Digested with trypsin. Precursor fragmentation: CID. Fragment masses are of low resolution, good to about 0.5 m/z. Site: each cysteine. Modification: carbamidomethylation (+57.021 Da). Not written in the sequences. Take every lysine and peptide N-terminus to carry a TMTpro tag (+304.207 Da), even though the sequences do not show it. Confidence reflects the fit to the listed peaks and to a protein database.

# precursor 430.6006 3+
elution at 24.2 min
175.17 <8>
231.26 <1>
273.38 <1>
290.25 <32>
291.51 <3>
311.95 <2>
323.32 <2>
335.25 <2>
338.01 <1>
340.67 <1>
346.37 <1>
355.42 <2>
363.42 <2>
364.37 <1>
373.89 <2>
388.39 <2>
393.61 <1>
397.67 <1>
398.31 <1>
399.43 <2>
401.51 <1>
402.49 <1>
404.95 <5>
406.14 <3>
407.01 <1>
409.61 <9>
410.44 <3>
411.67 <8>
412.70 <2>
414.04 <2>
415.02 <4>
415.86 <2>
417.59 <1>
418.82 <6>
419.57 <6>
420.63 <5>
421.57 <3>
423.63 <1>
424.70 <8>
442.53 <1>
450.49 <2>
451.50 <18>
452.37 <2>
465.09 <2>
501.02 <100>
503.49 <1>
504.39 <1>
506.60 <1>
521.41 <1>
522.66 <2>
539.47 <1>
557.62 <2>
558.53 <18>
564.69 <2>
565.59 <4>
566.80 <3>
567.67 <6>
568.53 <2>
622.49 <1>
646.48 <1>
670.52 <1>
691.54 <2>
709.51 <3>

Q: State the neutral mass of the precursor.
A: In daltons, 1288.780, from (m/z − 1.00728) × 3.

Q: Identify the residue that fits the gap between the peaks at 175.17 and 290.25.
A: The two peaks differ by 115.08; this matches aspartate (D), residue mass 115.03.

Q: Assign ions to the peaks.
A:
* 175.17 = y1 +R
* 290.25 = y2 +D
* 501.02 = b6++
* 558.53 = b7++ +D

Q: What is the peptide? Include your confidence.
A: {"RIVLVDDR": "fairly confident, 90%"}

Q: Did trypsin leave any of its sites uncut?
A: 1, after R1.

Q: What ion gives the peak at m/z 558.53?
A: m/z 558.53 corresponds to b7++, i.e. the first 7 residues (RIVLVDD), charge 2+.

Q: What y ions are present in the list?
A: y1 and y2.